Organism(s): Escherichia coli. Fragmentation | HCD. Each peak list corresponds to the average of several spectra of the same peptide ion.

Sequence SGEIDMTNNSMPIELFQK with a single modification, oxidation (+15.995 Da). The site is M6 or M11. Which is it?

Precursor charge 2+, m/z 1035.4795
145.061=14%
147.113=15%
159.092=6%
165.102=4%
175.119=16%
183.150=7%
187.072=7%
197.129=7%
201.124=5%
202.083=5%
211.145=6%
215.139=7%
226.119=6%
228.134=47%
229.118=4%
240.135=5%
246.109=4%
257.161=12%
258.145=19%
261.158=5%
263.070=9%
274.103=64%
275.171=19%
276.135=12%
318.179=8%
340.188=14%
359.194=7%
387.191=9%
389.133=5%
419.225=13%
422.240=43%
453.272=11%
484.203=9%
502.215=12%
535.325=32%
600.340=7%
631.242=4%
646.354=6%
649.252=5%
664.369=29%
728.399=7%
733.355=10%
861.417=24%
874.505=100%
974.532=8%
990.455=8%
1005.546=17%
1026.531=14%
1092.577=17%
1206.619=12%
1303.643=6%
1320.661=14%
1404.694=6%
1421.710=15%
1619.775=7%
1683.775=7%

M6 accounts for y(8) at 1005.546, y(9) at 1092.577 and y(12) at 1421.710, which M11 cannot do. The site is M6, and the peptide is written SGEIDM[+15.9949]TNNSMPIELFQK.

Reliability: secure
Assignments:
y(7): 874.505
b(3): 274.103
y(3): 422.240
y(4): 535.325
y(5): 664.369
y(2)-NH3: 258.145
y(2): 275.171
y(9): 1092.577
y(8): 1005.546
y(1): 147.113
y(12): 1421.710
y(11): 1320.661
int. PIE: 340.188
b(2): 145.061
y(10): 1206.619
y(2)-H2O: 257.161
int. FQ: 276.135
b(5): 502.215
int. PIEL: 453.272
b(4): 387.191
b(5)-H2O: 484.203
int. DM[+15.9949]: 263.070
y(14): 1683.775
a(4): 359.194
int. PIELF: 600.340
int. PIELFQ: 728.399
y(14)-CH4SO: 1619.775
int. GE: 187.072
int. PI-CO: 183.150
y(11)-NH3: 1303.643
y(12)-NH3: 1404.694
y(5)-H2O: 646.354
int. PI: 211.145
int. NS: 202.083
int. LF: 261.158
b(6): 649.252
int. ID-CO: 201.124
b(6)-H2O: 631.242
int. ID: 229.118
a(3): 246.109